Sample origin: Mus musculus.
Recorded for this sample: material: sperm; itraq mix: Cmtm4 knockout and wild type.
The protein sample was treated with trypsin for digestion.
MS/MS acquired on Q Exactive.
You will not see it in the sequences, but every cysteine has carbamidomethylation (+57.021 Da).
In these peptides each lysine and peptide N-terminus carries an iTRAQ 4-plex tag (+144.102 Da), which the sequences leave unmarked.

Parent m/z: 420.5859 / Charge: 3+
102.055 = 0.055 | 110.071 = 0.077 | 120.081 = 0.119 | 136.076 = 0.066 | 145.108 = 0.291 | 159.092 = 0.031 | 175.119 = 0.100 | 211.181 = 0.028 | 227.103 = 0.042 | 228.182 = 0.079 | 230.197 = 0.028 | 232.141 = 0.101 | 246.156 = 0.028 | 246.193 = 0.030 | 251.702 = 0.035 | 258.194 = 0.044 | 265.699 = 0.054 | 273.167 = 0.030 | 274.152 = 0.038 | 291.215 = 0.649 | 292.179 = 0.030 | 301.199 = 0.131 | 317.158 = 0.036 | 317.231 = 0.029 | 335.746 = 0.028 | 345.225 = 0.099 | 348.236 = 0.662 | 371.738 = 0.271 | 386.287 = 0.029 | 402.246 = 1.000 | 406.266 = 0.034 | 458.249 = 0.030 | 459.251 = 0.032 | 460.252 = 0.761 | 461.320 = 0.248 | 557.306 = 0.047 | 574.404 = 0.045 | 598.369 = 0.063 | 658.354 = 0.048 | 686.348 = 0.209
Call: SIDPELLGK (prob. 0.99)
Modifications: only the fixed ones; Error: -1.4 ppm; Share of listed intensity explained: 57%; Bond coverage: 8 of 8; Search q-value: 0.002; Observed mass: 1258.736 Da; Order taken from the database: none
Explained peaks:
* 102.055 = imm E
* 145.108 = intact tag
* 227.103 = internal PE
* 232.141 = b1
* 291.215 = y1
* 317.231 = a2
* 345.225 = b2
* 348.236 = y2
* 460.252 = b3
* 461.320 = y3
* 557.306 = b4
* 574.404 = y4
* 658.354 = a5
* 686.348 = b5